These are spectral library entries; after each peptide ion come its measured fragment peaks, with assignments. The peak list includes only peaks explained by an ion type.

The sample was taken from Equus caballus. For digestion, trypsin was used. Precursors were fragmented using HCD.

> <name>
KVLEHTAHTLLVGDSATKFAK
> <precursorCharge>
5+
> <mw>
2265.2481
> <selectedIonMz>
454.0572
#m/e;I;Ion
147.113;99;y1
200.140;24;y2-18
211.144;41;b2-17
218.150;60;y2
242.077;35;int. GDS-18
260.088;24;int. GDS
272.124;17;int. VGD
359.208;21;int. TKF-18
365.219;100;y3
376.720;23;y7^2
377.220;33;int. TKF
448.259;28;int. ATKF
450.243;30;b8-17^2
458.754;35;b8^2
462.744;17;y9^2
493.316;35;y4
500.273;53;b9-18^2
509.279;25;b9^2
594.362;59;y5
665.400;28;y6
752.433;39;y7
762.416;23;b7-17
924.481;58;y9
How sure: high